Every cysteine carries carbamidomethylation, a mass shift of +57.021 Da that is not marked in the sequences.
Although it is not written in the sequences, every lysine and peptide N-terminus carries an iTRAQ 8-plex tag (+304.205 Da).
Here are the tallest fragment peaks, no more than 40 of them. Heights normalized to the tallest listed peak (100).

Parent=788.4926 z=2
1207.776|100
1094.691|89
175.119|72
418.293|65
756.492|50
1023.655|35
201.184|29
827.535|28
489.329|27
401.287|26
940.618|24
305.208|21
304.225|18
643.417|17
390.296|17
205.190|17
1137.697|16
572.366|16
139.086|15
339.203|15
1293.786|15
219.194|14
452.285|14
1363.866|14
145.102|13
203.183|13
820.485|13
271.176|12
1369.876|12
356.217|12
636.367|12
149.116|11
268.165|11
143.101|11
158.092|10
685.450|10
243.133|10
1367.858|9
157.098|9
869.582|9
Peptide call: LAM[+15.9949]LAILELLR
Estimated confidence: 0.99
Other contenders: none
Chemical formula: C65[13C]7H130N17[15N]O18S
Calculated mass: 1574.9736 Da
Explained intensity: 59%
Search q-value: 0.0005
Protein match: Protein fucoxanthin chlorophyll a/c protein (PTTT1_LOCUS22645, A0A8J9S671)
Location: 161-171
Residues whose order the peaks leave open: L7-E8
Annotation:
1207.776|100 ?
1094.691|89 y10-CH4SO
175.119|72 y1
418.293|65 b1
756.492|50 y6
1023.655|35 y9-CH4SO
201.184|29 ?
827.535|28 y7
489.329|27 b2
401.287|26 y3
940.618|24 y8
305.208|21 ?
304.225|18 ?
643.417|17 y5
390.296|17 a1
205.190|17 ?
1137.697|16 ?
572.366|16 b3-CH4SO
139.086|15 ?
339.203|15 ?
1293.786|15 ?
219.194|14 ?
452.285|14 ?
1363.866|14 ?
145.102|13 ?
203.183|13 ?
820.485|13 b5
271.176|12 y2-NH3
1369.876|12 ?
356.217|12 internal-ILE
636.367|12 b3
149.116|11 ?
268.165|11 ?
143.101|11 ?
158.092|10 y1-NH3
685.450|10 b4-CH4SO
243.133|10 internal-LE
1367.858|9 ?
157.098|9 ?
869.582|9 ?

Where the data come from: This sample is of Phaeodactylum tricornutum origin. Trypsin digestion, iTRAQ 8-plex labelling, fractionation, IMAC phosphopeptide enrichment for phospho runs, LC-MS/MS on LTQ Orbitrap Velos or Velos Pro. Recorded for this sample: material: cells. The protease here was trypsin. Analysis was carried out on LTQ Orbitrap Velos.